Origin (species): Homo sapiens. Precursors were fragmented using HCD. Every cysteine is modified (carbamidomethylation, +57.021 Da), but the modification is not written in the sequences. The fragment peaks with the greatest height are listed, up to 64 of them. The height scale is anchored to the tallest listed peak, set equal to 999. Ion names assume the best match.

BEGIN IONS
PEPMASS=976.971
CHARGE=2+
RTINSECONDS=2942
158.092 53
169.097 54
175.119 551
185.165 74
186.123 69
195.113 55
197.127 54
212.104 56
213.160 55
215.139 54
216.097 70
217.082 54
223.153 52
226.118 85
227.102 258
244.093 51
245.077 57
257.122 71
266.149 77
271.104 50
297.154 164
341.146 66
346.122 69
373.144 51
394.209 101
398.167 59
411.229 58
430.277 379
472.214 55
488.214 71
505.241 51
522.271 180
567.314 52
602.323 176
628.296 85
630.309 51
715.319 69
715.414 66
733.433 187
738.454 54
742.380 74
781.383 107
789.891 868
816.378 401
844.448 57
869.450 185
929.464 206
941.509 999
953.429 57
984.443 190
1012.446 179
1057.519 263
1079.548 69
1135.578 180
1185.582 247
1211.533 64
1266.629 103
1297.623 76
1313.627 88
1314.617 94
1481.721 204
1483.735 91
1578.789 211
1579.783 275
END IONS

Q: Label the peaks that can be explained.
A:
175.12  y1 +R
628.30  y5
715.32  y6 +S
816.38  y7 +T
929.46  y8 +I
1057.52  y9 +Q
1185.58  y10 +Q
1313.63  y11 +Q
1481.72  y13 +PA
1578.79  y14 +P
789.89  y14 2+
472.21  b5
158.09  y1-NH3
781.38  y14-NH3 2+
226.12  b3-H2O
266.15  int PPA
297.15  int PAQ
394.21  int PPAQ
1579.78  y14 13C

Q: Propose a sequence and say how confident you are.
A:
1. VGSMPPAQQQITSGQMHR	0.99

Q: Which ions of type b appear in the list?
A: b5.